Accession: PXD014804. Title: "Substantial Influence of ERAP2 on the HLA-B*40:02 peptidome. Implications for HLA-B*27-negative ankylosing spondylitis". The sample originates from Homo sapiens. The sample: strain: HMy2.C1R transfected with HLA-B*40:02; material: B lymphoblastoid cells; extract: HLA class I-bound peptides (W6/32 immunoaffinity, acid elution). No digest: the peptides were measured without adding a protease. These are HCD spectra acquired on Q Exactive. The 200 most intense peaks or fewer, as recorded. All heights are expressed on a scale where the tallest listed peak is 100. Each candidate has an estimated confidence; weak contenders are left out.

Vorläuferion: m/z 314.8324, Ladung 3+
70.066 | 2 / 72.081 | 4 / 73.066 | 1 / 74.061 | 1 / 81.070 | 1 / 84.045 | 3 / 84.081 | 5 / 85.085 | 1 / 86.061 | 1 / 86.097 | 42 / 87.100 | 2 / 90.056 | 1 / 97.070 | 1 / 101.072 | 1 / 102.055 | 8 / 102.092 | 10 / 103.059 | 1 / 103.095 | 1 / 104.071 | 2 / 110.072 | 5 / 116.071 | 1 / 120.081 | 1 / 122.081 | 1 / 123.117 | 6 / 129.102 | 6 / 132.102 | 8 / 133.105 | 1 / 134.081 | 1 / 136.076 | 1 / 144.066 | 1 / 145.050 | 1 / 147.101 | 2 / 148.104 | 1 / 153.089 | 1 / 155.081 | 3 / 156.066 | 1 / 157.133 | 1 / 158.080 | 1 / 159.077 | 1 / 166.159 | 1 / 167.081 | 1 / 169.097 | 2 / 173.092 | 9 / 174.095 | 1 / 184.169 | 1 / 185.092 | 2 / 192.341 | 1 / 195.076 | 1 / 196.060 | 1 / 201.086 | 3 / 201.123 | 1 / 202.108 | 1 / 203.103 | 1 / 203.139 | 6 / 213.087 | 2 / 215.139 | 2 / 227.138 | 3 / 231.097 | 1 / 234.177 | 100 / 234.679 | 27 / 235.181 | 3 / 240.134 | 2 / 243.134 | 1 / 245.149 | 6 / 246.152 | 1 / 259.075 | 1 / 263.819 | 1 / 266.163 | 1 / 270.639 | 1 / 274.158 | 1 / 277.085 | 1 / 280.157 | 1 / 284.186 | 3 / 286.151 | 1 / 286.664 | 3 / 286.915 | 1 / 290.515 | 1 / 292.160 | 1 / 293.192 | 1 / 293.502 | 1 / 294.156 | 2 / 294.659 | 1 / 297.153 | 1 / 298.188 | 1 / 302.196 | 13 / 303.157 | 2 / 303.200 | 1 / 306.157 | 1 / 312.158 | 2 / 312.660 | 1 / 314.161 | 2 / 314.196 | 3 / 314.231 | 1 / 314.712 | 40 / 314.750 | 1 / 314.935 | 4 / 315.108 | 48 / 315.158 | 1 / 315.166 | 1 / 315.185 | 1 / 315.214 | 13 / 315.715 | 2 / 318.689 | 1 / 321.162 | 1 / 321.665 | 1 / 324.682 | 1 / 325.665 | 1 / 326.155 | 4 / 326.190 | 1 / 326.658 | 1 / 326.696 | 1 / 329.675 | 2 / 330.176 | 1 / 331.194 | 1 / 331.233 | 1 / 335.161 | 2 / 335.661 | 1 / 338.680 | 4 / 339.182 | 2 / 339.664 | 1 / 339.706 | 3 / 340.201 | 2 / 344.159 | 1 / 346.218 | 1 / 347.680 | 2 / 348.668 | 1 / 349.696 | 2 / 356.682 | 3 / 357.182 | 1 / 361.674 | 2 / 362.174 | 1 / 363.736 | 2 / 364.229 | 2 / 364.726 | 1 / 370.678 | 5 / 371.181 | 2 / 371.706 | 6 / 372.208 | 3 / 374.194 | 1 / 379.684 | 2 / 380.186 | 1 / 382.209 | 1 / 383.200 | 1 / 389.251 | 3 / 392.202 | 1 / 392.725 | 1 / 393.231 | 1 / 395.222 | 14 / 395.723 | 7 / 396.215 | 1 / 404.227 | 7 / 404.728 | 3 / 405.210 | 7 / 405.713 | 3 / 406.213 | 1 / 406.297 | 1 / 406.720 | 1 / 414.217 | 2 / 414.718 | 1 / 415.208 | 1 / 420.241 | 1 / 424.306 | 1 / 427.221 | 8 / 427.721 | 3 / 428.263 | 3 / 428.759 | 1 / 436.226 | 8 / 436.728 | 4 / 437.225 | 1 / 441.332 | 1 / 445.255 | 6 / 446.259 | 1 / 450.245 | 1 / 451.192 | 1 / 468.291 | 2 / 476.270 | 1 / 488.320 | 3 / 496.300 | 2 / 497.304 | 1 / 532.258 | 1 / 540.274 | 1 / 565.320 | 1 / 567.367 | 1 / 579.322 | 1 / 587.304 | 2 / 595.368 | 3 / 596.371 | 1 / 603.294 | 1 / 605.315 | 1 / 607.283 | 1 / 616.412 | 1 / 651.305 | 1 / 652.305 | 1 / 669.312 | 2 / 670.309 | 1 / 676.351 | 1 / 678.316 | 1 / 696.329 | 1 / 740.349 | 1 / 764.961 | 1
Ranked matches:
1. AEM[Oxidation]VRHAL (99%)
Mods: oxidation on M3; Monoisotopic mass: 941.4753 Da; Precursor mass error: +0.1 ppm; Backbone bonds with an ion: 7 of 7; Source protein: V-type proton ATPase subunit F (ATP6V1F, Q16864); Order taken from the database: none
Annotated peaks: 132.102 = y1 | 203.139 = y2 | 340.201 = y3 | 496.300 = y4 | 595.368 = y5 | 298.188 = y5 2+ | 371.706 = y6 2+ | 436.226 = y7 2+ | 201.086 = b2 | 603.294 = b5 | 740.349 = b6 | 370.678 = b6 2+ | 339.706 = y6-CH4SO 2+ | 404.227 = y7-CH4SO 2+ | 427.221 = y7-H2O 2+ | 676.351 = b6-CH4SO | 361.674 = b6-H2O 2+ | 173.092 = a2 | 293.502 = prec-CH4SO 3+ | 532.258 = EM[Oxidation]VR internal | 540.274 = M[Oxidation]VRH internal | 72.081 = imm V | 84.045 = imm E-H2O | 86.097 = imm L/I | 102.055 = imm E | 110.072 = imm H | 87.100 = imm L/I isotope | 103.059 = imm E isotope | 133.105 = y1 isotope | 174.095 = a2 isotope | 362.174 = b6-H2O 2+ isotope | 371.181 = b6 2+ isotope | 372.208 = y6 2+ isotope | 404.728 = y7-CH4SO 2+ isotope | 427.721 = y7-H2O 2+ isotope | 436.728 = y7 2+ isotope | 497.304 = y4 isotope | 596.371 = y5 isotope